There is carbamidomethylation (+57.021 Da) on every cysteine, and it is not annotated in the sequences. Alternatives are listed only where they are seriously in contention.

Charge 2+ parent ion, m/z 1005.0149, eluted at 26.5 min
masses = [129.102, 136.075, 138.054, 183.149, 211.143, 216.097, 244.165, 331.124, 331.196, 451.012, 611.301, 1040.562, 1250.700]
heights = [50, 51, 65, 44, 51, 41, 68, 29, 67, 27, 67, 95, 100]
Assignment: AADSGAQSAPLPLEGVDVSPK
Certainty: 60%
Observed mass: 2008.015 Da
Interpreted peaks:
1250.700	y12
1040.562	y10
244.165	y2
331.196	y3
611.301	int. PLEGVD
211.143	int. PL
129.102	y1-H2O
183.149	int. PL-CO
216.097	int. QS
331.124	int. ADSG

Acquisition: Source species: Equus caballus. Conditions of this sample: material: synovial fluid; extract: ProteoMiner depleted. Proteolysis: trypsin. Which instrument? Q Exactive.